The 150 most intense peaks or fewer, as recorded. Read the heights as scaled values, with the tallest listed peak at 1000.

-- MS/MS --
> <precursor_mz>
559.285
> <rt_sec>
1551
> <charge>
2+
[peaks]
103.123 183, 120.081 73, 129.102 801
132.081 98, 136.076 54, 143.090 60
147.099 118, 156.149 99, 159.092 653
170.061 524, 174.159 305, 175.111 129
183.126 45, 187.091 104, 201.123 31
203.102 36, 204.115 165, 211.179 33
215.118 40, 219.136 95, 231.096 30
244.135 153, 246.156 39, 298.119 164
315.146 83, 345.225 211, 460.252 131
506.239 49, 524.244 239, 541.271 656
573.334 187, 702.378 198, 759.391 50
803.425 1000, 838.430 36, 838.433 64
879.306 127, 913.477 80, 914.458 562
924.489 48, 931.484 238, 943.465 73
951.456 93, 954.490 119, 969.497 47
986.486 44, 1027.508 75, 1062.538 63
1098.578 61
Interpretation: WQTELDVAR 0.99
Calculated mass: 1116.5564 Da
Matched intensity: 42%
Bonds covered: 7 of 8
Peak annotations: y2 = 246.156; y3 = 345.225; y4 = 460.252; y5 = 573.334; y6 = 702.378; y7 = 803.425; y8 = 931.484; b2 = 315.146; y8-H2O = 913.477; y8-NH3 = 914.458; b2-NH3 = 298.119; internal TE-CO = 203.102; internal TE = 231.096; Imm-W = 159.092

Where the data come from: Digestion of the proteins employed trypsin.